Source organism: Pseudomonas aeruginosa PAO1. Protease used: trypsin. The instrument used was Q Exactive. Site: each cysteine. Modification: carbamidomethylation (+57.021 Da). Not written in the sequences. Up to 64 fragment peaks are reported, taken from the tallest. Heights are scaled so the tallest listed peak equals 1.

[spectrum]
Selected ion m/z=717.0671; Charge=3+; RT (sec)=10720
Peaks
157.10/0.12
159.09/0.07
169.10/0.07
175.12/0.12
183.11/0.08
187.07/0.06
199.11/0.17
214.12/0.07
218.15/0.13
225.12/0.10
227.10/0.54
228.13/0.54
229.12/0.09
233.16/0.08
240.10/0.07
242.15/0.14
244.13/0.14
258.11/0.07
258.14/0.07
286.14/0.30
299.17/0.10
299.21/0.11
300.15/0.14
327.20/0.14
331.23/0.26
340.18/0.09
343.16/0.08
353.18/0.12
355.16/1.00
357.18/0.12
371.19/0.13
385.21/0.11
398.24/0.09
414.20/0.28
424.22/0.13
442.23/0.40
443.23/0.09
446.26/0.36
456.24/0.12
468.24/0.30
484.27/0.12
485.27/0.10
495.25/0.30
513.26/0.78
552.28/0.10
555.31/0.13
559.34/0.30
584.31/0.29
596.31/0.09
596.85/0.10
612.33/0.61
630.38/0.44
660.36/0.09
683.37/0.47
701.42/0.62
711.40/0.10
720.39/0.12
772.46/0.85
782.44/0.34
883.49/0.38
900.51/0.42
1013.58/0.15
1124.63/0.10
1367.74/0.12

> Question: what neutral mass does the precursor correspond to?
(m/z − 1.00728) × 3 = 2148.179 Da.

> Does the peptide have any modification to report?
None to report.

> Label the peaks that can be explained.
| m/z | ion |
|---|---|
| 157.10 | b2 |
| 169.10 | internal-AP |
| 187.07 | internal-DA |
| 199.11 | internal-PE-CO |
| 214.12 | internal-AAA |
| 218.15 | y2 |
| 227.10 | internal-PE |
| 228.13 | b3 |
| 229.12 | internal-LD |
| 240.10 | internal-EQ-H2O |
| 242.15 | internal-QL |
| 258.11 | internal-EQ |
| 286.14 | internal-AVD |
| 299.21 | a4 |
| 300.15 | internal-ALD |
| 327.20 | b4 |
| 331.23 | y3 |
| 343.16 | internal-GAVD |
| 353.18 | internal-EQL-H2O |
| 355.16 | internal-PEQ |
| 357.18 | internal-AVDA |
| 371.19 | internal-EQL |
| 385.21 | internal-VDAV |
| 424.22 | b5-H2O |
| 442.23 | b5 |
| 446.26 | y4 |
| 468.24 | internal-PEQL |
| 485.27 | a6 |
| 495.25 | b6-H2O |
| 513.26 | b6 |
| 559.34 | y5 |
| 596.31 | internal-PEQLQ |
| 612.33 | b7 |
| 630.38 | y6 |
| 701.42 | y7 |
| 711.40 | b8 |
| 772.46 | y8 |
| 782.44 | b9 |
| 883.49 | y9-NH3 |
| 900.51 | y9 |
| 1013.58 | y10 |
| 1124.63 | y11-NH3 |
| 1367.74 | y13 |

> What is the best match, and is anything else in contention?
VGAVDAVVAPEQLQAAALDLAK (prob. 99%)

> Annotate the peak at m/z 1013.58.
m/z 1013.58 is due to y10, that is, the last 10 residues (LQAAALDLAK), charge 1+.

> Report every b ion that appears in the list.
b2, b3, b4, b5, b6, b7, b8 and b9.

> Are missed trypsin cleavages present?
No missed cleavages.

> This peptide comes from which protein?
Fatty acid oxidation complex subunit alpha (fadB, Q9HZJ2), residues 182 to 203.